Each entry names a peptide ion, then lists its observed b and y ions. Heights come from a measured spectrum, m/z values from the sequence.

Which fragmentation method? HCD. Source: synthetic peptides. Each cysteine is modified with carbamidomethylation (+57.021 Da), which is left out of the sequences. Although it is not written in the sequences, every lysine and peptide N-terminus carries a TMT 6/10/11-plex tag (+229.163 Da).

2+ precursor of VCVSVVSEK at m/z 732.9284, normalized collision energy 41
add_peak(329.239, 81) "b1"
add_peak(376.276, 71) "y1"
add_peak(489.269, 100) "b2"
add_peak(505.318, 28) "y2"
add_peak(588.338, 42) "b3"
add_peak(592.350, 90) "y3"
add_peak(675.370, 93) "b4"
add_peak(691.419, 60) "y4"
add_peak(774.438, 71) "b5"
add_peak(790.487, 21) "y5"
add_peak(873.507, 52) "b6"
add_peak(877.519, 48) "y6"
add_peak(960.539, 17) "b7"
add_peak(976.588, 15) "y7"
add_peak(1089.581, 12) "b8"
add_peak(1136.618, 34) "y8"

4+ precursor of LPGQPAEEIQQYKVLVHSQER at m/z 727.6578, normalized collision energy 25
add_peak(175.119, 4) "y1"
add_peak(328.659, 8) "y5²⁺"
add_peak(343.254, 20) "b1"
add_peak(378.193, 3) "y6²⁺"
add_peak(432.220, 2) "y3"
add_peak(434.735, 4) "y7²⁺"
add_peak(442.268, 1) "y9³⁺"
add_peak(484.270, 1) "y8²⁺"
add_peak(496.623, 2) "y10³⁺"
add_peak(497.328, 9) "b3"
add_peak(519.252, 10) "y4"
add_peak(539.309, 1) "y11³⁺"
add_peak(581.995, 6) "y12³⁺"
add_peak(619.690, 9) "y13³⁺"
add_peak(625.387, 100) "b4"
add_peak(656.311, 25) "y5"
add_peak(662.704, 5) "y14³⁺"
add_peak(662.899, 12) "y9²⁺"
add_peak(705.718, 6) "y15³⁺"
add_peak(744.430, 26) "y10²⁺"
add_peak(755.379, 22) "y6"
add_peak(761.748, 60) "y17³⁺"
add_peak(793.477, 11) "b6"
add_peak(797.126, 7) "b17³⁺"
add_peak(808.460, 30) "y11²⁺"
add_peak(826.137, 3) "b18³⁺"
add_peak(855.792, 9) "y20³⁺"
add_peak(868.464, 13) "y7"
add_peak(872.489, 58) "y12²⁺"
add_peak(911.837, 3) "b20³⁺"
add_peak(922.520, 9) "b7"
add_peak(929.031, 25) "y13²⁺"
add_peak(967.532, 10) "y8"
add_peak(971.046, 3) "b13²⁺"
add_peak(993.552, 26) "y14²⁺"
add_peak(1020.580, 7) "b14²⁺"
add_peak(1051.562, 24) "b8"
add_peak(1058.073, 38) "y15²⁺"
add_peak(1077.122, 3) "b15²⁺"
add_peak(1093.592, 9) "y16²⁺"
add_peak(1126.656, 5) "b16²⁺"
add_peak(1142.118, 29) "y17²⁺"
add_peak(1164.646, 10) "b9"
add_peak(1292.705, 3) "b10"

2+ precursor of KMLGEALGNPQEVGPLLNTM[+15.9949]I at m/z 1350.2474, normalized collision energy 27
add_peak(279.137, 7) "y2"
add_peak(380.185, 10) "y3"
add_peak(494.228, 15) "y4"
add_peak(587.428, 7) "b1"
add_peak(607.312, 13) "y5"
add_peak(718.469, 4) "b2"
add_peak(799.460, 6) "b11²⁺"
add_peak(817.449, 34) "y7"
add_peak(831.553, 8) "b3"
add_peak(863.982, 18) "b12²⁺"
add_peak(874.470, 100) "y8"
add_peak(888.574, 2) "b4"
add_peak(913.516, 38) "b13²⁺"
add_peak(942.027, 21) "b14²⁺"
add_peak(973.539, 17) "y9"
add_peak(990.553, 3) "b15²⁺"
add_peak(1017.617, 12) "b5"
add_peak(1047.095, 39) "b16²⁺"
add_peak(1088.654, 10) "b6"
add_peak(1102.581, 7) "y10"
add_peak(1103.637, 50) "b17²⁺"
add_peak(1160.659, 37) "b18²⁺"
add_peak(1201.738, 20) "b7"
add_peak(1211.182, 23) "b19²⁺"
add_peak(1258.759, 10) "b8"
add_peak(1284.700, 14) "b20²⁺"
add_peak(1327.693, 35) "y12"
add_peak(1372.802, 59) "b9"
add_peak(1441.736, 2) "y13"
add_peak(1498.757, 3) "y14"
add_peak(1597.914, 7) "b11"
add_peak(1726.956, 10) "b12"
add_peak(1826.025, 21) "b13"
add_peak(1883.046, 5) "b14"

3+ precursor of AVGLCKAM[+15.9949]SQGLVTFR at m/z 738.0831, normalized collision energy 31
add_peak(175.119, 100) "y1"
add_peak(301.207, 67) "b1"
add_peak(400.276, 33) "b2"
add_peak(544.339, 33) "b6²⁺"
add_peak(579.857, 67) "b7²⁺"
add_peak(845.973, 33) "b12²⁺"
add_peak(907.500, 67) "y8"

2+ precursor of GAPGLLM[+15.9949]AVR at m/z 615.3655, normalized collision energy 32
add_peak(175.119, 99) "y1"
add_peak(274.187, 9) "y2"
add_peak(287.192, 28) "b1"
add_peak(345.224, 12) "y3"
add_peak(358.229, 100) "b2"
add_peak(512.303, 13) "b4"
add_peak(625.387, 60) "b5"
add_peak(738.471, 56) "b6"
add_peak(872.502, 47) "y8"
add_peak(885.507, 16) "b7"
add_peak(943.539, 12) "y9"
add_peak(956.544, 18) "b8"
add_peak(1055.612, 24) "b9"

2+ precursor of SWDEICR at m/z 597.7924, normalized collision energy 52
add_peak(175.119, 100) "y1"
add_peak(317.202, 65) "b1"
add_peak(335.150, 22) "y2"
add_peak(448.234, 15) "y3"
add_peak(503.282, 14) "b2"
add_peak(577.276, 14) "y4"
add_peak(618.308, 93) "b3"
add_peak(692.303, 2) "y5"
add_peak(747.351, 10) "b4"